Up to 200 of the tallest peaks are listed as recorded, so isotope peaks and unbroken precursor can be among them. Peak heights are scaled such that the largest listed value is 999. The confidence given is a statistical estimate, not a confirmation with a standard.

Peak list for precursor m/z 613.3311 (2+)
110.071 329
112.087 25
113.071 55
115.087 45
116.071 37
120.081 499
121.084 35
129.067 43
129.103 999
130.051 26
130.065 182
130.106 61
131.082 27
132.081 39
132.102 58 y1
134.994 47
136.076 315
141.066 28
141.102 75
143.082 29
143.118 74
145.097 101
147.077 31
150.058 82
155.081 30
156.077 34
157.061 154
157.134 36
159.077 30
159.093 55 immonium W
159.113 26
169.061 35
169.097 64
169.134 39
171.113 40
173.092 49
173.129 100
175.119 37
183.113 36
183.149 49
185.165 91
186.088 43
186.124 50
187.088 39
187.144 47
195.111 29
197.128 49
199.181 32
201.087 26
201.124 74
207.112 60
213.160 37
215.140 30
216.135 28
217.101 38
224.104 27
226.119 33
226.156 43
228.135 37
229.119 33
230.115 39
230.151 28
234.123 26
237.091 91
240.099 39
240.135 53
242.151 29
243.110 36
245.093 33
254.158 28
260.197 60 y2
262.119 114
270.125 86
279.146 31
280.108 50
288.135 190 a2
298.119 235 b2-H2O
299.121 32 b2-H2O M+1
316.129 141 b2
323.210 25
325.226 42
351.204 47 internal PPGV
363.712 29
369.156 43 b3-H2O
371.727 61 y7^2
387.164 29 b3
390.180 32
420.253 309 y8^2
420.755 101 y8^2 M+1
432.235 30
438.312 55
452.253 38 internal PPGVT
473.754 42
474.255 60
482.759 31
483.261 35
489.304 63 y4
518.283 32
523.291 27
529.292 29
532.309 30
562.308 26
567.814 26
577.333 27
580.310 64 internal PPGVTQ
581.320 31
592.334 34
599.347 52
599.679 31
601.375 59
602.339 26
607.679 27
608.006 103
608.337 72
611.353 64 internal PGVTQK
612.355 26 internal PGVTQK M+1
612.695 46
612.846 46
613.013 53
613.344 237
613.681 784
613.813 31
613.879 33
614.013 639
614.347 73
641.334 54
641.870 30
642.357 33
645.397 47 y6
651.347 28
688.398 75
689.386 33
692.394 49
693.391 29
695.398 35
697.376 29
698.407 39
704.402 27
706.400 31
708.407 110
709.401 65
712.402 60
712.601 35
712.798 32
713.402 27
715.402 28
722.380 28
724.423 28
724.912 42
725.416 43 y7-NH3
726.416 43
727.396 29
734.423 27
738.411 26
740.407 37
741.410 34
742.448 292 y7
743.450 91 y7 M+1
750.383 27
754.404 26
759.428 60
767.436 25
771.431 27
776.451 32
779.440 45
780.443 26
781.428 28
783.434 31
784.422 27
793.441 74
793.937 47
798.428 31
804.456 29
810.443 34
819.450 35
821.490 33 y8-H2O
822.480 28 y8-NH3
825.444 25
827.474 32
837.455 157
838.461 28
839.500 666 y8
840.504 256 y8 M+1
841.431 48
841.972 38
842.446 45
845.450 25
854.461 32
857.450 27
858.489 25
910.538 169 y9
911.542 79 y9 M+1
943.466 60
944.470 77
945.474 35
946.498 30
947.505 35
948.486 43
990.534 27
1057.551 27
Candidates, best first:
1. EWAPPGVTQKL (99%)
PTMs: none
Chemical formula: C57H88N14O16
Bonds covered: 7 of 10
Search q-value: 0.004
From protein: LIM and cysteine-rich domains protein 1 (LMCD1, Q9NZU5)
Position in protein: 119-129
Observed mass: 1224.648 Da
Residues whose order the peaks leave open: E1-W2, G6-V7, T8-Q9

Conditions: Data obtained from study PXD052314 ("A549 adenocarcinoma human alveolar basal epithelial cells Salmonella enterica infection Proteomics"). The study covers Escherichia coli and Homo sapiens. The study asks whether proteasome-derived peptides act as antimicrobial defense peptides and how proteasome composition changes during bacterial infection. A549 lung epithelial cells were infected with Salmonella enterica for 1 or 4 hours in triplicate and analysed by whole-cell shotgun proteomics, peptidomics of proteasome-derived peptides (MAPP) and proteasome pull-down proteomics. Sample conditions: strain: A549; material: cells. No digest: the peptides were measured without adding a protease. Measured on Orbitrap Exploris 480 (HCD).